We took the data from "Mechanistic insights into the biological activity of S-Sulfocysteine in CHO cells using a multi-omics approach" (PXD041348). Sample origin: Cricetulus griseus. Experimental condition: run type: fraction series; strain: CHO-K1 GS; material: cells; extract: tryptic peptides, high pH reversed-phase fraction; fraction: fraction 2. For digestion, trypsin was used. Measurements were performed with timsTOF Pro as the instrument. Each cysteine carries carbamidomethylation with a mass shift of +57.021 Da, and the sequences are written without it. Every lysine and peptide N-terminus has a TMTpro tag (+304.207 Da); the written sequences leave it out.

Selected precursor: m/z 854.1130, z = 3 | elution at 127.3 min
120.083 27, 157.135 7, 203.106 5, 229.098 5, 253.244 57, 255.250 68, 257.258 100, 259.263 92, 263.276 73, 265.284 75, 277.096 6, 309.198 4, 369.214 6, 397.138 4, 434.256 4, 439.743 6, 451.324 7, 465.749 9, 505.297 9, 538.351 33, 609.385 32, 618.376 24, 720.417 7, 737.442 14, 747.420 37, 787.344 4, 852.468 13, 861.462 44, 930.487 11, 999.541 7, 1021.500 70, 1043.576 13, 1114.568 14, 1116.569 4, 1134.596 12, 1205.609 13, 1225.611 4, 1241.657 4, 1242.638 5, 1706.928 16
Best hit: EALENCIAIQDFDQASK
Probability correct: 99%
Could also be: nothing close
Modifications: only the fixed ones | Chemical formula: C98[13C]14H180N24[15N]4O37S | Monoisotopic mass: 2559.3136 Da | Share of listed intensity explained: 40% | Backbone bonds with an ion: 16 of 16 | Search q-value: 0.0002 | Measured neutral mass: 2559.317 Da | Stretches of unproven order: none
Labelled peaks:
120.083 F immonium
434.256 b1
451.324 y1
505.297 b2
538.351 y2
609.385 y3
618.376 b3
720.417 y4-NH3
737.442 y4
747.420 b4
852.468 y5
861.462 b5
999.541 y6
1021.500 b6
1114.568 y7
1116.569 b7-H2O
1134.596 b7
1205.609 b8
1225.611 y8-NH3
1242.638 y8